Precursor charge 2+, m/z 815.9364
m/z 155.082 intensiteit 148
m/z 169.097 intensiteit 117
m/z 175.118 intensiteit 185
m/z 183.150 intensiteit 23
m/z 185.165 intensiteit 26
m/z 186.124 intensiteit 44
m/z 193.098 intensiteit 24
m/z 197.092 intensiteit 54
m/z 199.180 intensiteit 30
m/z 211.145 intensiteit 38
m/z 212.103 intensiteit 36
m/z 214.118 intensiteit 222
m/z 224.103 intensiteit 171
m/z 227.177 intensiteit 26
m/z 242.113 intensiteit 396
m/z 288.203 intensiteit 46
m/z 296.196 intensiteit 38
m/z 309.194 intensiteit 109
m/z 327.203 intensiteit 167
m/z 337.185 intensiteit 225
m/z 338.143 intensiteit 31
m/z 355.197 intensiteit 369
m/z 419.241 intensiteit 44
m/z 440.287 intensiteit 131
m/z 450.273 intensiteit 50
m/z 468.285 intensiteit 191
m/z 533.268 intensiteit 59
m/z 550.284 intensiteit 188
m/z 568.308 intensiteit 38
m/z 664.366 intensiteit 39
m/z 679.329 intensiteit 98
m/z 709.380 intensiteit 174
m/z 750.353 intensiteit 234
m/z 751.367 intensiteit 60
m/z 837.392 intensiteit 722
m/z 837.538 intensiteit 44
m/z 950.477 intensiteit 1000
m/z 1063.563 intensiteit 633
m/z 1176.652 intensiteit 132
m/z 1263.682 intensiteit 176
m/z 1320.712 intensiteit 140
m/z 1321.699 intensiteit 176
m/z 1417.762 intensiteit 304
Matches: {"VNPGSLILSAEMMLR": 0.99}
Mods: none; Molecular formula: C70H123N19O21S2; Precursor mass error: +0.0 ppm; Intensity explained: 79%; Backbone bonds with an ion: 13 of 14; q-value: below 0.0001; Protein: Isocitrate dehydrogenase [NADP] (icd, Q02NB5); Position in protein: 353-367; Organism: Pseudomonas aeruginosa; Neutral mass: 1629.858 Da; Order not fixed by the main ion series: V1-N2
Peak labels:
950.477  y8
837.392  y7
1063.563  y9
242.113  int(PGS)
355.197  int(PGSL)
1417.762  y13
750.353  y6
214.118  b2
550.284  y4
175.118  y1
1263.682  y11
709.380  y13^2
224.103  int(PGS-18)
155.082  int(PG)
1320.712  y12
1176.652  y10
679.329  y5
197.092  b2-17
288.203  y2
419.241  y3
186.124  a2
664.366  b7-17
568.308  b6
212.103  int(NP)
199.180  int(LI-28)
227.177  int(LI)

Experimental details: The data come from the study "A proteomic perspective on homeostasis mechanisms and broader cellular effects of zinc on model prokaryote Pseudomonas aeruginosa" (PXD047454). Biological source: Pseudomonas aeruginosa PAO1. The sample: material: cells; medium: M9 minimal medium; time: 16 h (mid-log phase). Cleaved with trypsin. Mass spectrometer used: Q Exactive.